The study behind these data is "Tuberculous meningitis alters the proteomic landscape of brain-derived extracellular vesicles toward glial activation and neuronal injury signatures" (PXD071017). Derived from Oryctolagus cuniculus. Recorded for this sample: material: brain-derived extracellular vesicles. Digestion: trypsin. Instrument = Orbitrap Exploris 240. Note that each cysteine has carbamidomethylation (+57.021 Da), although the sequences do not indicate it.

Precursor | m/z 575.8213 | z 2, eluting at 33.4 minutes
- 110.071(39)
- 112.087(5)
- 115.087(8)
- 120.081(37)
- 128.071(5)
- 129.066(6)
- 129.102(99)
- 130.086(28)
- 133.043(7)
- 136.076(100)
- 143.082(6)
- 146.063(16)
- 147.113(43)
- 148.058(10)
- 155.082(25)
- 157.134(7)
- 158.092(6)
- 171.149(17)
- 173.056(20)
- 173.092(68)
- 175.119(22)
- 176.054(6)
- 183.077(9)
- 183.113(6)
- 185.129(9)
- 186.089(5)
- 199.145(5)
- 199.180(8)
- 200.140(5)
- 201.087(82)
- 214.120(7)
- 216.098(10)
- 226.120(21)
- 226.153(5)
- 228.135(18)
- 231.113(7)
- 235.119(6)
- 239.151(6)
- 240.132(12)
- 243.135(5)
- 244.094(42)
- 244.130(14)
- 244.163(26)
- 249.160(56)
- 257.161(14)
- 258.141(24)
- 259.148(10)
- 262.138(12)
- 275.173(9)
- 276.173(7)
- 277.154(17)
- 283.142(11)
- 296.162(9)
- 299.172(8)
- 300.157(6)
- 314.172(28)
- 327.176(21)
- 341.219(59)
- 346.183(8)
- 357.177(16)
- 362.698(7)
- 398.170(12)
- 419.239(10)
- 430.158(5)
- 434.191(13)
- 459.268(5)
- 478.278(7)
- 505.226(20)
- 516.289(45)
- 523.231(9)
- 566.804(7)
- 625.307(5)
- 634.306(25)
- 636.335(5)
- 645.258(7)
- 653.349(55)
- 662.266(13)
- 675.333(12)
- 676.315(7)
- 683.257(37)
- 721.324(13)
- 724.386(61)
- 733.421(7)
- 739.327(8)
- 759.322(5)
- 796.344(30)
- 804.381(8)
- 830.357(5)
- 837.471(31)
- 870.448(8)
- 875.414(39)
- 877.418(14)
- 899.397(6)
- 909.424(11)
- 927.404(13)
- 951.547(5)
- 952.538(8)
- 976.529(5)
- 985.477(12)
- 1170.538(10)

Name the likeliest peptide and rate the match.
EALLAHGLGNR (very strong)

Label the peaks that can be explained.
immonium H: 110.071
immonium R-NH3: 112.087
y1-NH3: 158.092
a2: 173.092
y1: 175.119
b2-H2O: 183.077
b2: 201.087
int. GLG: 228.135
b3-H2O: 296.162
b3: 314.172
y6^2: 327.176
y3: 346.183
y7^2: 362.698
y8^2: 419.239
y4: 459.268
y5: 516.289
y6: 653.349
y7: 724.386
y8: 837.471
b10: 976.529
Looks chimeric with: YLAEVAAGDDK (2+), giving y1 147.113, y2 262.138, b2 277.154, y4 434.191, y5 505.226, y7 675.333, y9 875.414